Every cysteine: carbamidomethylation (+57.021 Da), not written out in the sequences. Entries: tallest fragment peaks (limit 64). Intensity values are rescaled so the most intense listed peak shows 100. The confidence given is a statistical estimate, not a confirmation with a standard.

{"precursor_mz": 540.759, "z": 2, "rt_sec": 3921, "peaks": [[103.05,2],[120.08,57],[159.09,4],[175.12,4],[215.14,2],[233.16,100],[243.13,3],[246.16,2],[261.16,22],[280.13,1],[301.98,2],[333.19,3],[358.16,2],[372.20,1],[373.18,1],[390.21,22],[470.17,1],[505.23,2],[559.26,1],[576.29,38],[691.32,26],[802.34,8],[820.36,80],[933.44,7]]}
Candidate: FIEDWGSAR
Match probability: 99%
Mods: none
Elemental formula: C49H69N13O15
Calculated monoisotopic mass: 1079.5036 Da
Explained intensity: 93%
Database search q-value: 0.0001
Source protein: At2g31490 (At2g31490, Q9SIQ8)
Species: Arabidopsis thaliana
Neutral mass: 1079.503 Da
Fragment ions: Imm-F = 120.08, Imm-W = 159.09, y1 = 175.12, IE-CO internal = 215.14, a2 = 233.16, IE internal = 243.13, y2 = 246.16, b2 = 261.16, y5-NH3^2 = 280.13, y3 = 333.19, IED internal = 358.16, y4-H2O = 372.20, y4-NH3 = 373.18, b4 = 505.23, y5-NH3 = 559.26, y5 = 576.29, b5 = 691.32, y7-H2O = 802.34, y7 = 820.36, y8 = 933.44

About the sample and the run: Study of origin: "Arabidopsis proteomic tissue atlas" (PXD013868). The sample originates from Arabidopsis thaliana. Tissues homogenized, trypsin digested; full proteome fractionated by hydrophilic strong anion exchange (24 fractions), phosphopeptides IMAC-enriched and basic RP fractionated; native SEC (Superose 6, 80 fractions); DDA on Q Exactive HF. Experimental condition: strain: Columbia-0; genotype: wild type. Peptides were produced with trypsin as the protease. For these measurements the instrument was Q Exactive HF and fragmentation was done by HCD.